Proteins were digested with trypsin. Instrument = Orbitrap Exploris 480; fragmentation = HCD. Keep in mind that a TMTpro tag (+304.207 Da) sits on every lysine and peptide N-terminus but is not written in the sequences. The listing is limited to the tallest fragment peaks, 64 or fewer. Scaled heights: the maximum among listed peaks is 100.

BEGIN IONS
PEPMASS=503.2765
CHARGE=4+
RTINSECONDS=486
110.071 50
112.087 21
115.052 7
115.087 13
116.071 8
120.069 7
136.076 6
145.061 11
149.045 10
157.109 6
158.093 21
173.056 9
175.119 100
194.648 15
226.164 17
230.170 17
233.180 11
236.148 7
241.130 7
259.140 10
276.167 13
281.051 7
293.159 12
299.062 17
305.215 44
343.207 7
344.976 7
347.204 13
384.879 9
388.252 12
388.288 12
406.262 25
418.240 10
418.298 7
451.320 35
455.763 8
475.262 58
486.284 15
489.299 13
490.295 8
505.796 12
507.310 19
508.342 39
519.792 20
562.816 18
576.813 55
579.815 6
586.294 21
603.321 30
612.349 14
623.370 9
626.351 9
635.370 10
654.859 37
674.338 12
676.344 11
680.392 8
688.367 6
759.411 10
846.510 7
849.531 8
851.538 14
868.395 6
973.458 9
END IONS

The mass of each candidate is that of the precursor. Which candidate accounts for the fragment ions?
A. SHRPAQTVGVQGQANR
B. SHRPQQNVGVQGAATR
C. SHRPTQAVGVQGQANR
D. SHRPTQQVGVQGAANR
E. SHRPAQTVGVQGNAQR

Select B (SHRPQQNVGVQGAATR). Matched b and y ions stand at 2 for A, 14 for B, 2 for C, 2 for D and 2 for E.

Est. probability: 99%
Fragment ions: y1 175.119, y2 276.167, y3 347.204, y4 418.240, y5 475.262, y6 603.321, y8 759.411, b3^2 343.207, b5^2 455.763, b6^2 519.792, b7^2 576.813, b7^3 384.879, b8^2 626.351, b9^2 654.859, y1-H2O 157.109, y1-NH3 158.093, y2-NH3 259.140, y6-NH3 586.294, y6-H2O^2 293.159, immonium H 110.071, immonium R-NH3 112.087, tag ion 305.215